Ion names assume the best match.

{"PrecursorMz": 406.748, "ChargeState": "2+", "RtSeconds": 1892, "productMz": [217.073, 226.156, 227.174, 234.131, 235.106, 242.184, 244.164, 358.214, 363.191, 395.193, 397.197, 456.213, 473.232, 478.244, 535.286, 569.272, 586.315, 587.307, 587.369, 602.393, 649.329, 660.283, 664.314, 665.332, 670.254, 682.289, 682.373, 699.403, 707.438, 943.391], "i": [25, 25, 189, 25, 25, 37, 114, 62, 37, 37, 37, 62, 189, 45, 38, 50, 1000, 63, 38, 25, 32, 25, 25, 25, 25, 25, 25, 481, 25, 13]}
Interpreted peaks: b2+ = 227.174; y2+ = 244.164; y4+ = 473.232; y5+ = 586.315; y6-NH3+ = 682.373; y6+ = 699.403
Rank 1: ILIDNPK
Estimated confidence: 99%
Other possibilities: -
PTMs: none
Chemical formula: C37H65N9O11
Theoretical neutral mass: 811.4804 Da
Explained intensity: 71%
Backbone bonds with an ion: 4 of 6
Residues whose order the peaks leave open: D4-N5, P6-K7

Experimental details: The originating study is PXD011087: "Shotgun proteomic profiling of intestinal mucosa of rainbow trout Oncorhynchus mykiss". The sample was prepared from Oncorhynchus mykiss. Recorded for this sample: material: posterior intestinal mucosa; treatment: Yersinia ruckeri biotype 2 (A7959-11) bath exposure; time: 3 days post exposure; extract: FASP tryptic digest. Proteolytic enzyme: trypsin. The measurements were made on TripleTOF 5600.